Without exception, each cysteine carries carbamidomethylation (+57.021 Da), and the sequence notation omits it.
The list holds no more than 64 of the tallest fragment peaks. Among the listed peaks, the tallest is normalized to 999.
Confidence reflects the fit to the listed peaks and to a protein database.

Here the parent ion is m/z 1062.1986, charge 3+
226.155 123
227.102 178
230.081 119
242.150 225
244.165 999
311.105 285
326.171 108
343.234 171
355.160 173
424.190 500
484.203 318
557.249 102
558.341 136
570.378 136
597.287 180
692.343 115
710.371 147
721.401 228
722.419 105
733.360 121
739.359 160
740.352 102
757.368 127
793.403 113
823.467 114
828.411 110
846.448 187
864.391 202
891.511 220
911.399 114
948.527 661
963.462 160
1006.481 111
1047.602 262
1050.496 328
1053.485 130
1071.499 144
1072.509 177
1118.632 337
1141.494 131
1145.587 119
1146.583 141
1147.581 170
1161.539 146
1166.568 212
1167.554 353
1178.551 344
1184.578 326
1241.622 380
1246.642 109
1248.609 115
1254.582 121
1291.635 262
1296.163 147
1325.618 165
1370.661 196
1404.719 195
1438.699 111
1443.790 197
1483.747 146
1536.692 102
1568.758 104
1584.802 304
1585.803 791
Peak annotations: 226.155: y2-18, 242.150: b2, 244.165: y2, 343.234: y3, 355.160: int. PEQ, 424.190: y7-17^2, 484.203: int. PEQE, 597.287: int. PEQEI, 710.371: int. PEQEIL, 739.359: b7-18, 740.352: b7-17, 757.368: b7, 828.411: b8, 864.391: y7, 963.462: y8, 1050.496: y9, 1053.485: b10-18, 1071.499: b10, 1072.509: b10 isotope, 1166.568: b11-18, 1167.554: b11-17, 1178.551: y10, 1184.578: b11, 1291.635: y11, 1404.719: y12
Candidate peptides:
1. QIDEASIAENLPEQEILIQSVCETMVPK, probability 0.99
Chemical formula: C136H226N34O49S2 | Intensity explained: 45% | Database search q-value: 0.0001

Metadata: The sample was sourced from Nasonia vitripennis. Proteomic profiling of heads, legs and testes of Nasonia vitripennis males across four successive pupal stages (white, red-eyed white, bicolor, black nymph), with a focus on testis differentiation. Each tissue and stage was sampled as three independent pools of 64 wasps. The sample was digested using trypsin. Acquisition was done on Q Exactive HF.